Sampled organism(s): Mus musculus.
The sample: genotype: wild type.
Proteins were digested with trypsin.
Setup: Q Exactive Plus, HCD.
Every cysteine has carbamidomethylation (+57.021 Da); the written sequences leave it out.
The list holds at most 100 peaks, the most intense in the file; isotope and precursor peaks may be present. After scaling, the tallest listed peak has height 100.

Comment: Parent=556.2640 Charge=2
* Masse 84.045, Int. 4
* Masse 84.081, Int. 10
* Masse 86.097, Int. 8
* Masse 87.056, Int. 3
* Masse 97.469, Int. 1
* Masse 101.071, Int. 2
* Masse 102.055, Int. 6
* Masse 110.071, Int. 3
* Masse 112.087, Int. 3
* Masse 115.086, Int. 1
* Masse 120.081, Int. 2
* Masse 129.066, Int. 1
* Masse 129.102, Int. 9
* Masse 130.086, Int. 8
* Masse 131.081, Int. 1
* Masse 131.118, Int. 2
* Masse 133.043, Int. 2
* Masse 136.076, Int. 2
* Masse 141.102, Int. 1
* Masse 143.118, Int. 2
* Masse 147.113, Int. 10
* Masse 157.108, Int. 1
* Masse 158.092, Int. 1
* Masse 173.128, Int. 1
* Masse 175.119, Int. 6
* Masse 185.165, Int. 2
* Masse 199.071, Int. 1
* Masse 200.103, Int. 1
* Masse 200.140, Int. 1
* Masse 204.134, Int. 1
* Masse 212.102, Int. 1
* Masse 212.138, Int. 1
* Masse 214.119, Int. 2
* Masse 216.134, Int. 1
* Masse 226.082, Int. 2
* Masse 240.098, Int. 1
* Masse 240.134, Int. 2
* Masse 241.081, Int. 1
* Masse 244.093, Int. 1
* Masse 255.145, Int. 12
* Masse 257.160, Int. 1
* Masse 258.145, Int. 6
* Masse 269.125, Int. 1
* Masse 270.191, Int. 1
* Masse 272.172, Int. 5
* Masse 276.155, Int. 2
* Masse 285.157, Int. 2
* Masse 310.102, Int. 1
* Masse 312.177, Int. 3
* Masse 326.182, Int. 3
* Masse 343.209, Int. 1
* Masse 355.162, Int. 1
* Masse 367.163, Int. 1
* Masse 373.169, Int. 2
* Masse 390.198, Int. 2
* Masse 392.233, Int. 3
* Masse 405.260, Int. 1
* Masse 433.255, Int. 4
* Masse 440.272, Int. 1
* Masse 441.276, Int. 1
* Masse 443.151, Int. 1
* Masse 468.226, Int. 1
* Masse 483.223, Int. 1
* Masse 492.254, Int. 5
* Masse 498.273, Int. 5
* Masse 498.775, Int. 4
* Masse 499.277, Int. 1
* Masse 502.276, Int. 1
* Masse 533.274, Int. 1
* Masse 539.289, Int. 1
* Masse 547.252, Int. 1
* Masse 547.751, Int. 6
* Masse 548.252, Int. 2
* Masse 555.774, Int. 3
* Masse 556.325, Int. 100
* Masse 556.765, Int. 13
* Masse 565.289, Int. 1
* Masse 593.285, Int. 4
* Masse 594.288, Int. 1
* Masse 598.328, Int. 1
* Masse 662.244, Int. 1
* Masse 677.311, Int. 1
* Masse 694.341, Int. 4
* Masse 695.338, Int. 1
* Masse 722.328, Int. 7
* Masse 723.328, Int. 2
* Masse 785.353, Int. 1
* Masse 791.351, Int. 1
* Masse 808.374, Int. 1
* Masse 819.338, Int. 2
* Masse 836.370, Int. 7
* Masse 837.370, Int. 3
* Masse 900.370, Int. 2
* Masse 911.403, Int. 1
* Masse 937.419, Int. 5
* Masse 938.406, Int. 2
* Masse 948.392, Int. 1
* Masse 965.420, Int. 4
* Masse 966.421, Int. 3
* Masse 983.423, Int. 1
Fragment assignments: imm E-H2O 84.05, imm K-NH3 84.08, imm L/I 86.10, imm N 87.06, imm E 102.06, imm R-NH3 112.09, y1-H2O 129.10, y1-NH3 130.09, imm C(cam) 133.04, imm Y 136.08, y1 147.11, y2-H2O 258.15, b2 270.19, y2 276.16, y3-NH3 373.17, y3 390.20, a3 405.26, b3 433.26, precursor-H2O²⁺ 547.25, precursor-NH3²⁺ 547.75, precursor-NH3²⁺ M+1 548.25, a4 565.29, b4 593.29, b4 M+1 594.29, y5-NH3 662.24, b5 722.33, b5 M+1 723.33, a6 808.37, b6-NH3 819.34, b6 836.37, b6 M+1 837.37, a7 937.42, b7-NH3 948.39, b7 965.42, b7 M+1 966.42
Ranked matches:
  RLYCENEK (confidence 99%)
Modified residues: only the fixed ones
Formula: C46H74N14O16S
Precursor error: +0.6 ppm
Cleavages seen: 6 of 7
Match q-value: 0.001
From protein: Isoleucine--tRNA ligase, mitochondrial (Iars2, Q8BIJ6)
Observed mass: 1110.513 Da
Residues the ladder does not order: R1-L2